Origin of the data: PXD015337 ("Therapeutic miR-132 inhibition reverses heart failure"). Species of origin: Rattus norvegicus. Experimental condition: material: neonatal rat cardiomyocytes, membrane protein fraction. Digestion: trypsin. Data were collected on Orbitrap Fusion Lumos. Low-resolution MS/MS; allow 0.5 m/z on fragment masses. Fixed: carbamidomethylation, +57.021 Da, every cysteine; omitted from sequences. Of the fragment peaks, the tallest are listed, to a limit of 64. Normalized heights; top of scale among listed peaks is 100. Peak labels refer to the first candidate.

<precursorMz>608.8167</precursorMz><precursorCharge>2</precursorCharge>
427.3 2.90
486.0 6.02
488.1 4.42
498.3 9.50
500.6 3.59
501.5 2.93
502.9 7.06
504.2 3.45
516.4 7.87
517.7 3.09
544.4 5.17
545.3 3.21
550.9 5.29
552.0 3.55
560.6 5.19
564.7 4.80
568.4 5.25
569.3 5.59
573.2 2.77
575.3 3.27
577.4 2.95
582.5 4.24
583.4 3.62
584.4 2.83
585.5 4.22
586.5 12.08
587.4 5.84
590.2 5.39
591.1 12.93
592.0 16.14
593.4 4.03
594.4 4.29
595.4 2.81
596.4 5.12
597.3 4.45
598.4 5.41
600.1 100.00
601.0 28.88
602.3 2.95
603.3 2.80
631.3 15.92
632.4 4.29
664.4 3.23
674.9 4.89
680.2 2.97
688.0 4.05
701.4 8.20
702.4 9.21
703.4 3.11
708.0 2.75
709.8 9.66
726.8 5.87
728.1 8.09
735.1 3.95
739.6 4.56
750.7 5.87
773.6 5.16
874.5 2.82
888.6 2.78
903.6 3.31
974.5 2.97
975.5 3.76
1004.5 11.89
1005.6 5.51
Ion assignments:
y4: 544.4
y5 +S: 631.3
y6 +A: 702.4
y8 +DA: 888.6
b6: 586.5
b4-NH3: 427.3
b5-NH3: 498.3
b6-H2O: 568.4
b6-NH3: 569.3
precursor-H2O 2+: 600.1
b6 isotope: 587.4
y5 isotope: 632.4
y6 isotope: 703.4
Sequence: QSLDAASQQLR, firm
Chemical formula: C49H85N17O19 | Theoretical neutral mass: 1215.6208 Da | Precursor mass error: -1.6 ppm | Explained intensity: 39% | Backbone bonds with an ion: 4 of 10 | Precursor neutral mass: 1215.619 Da | Order not shown by the fragments: Q1-L3, D4-A5, Q8-R11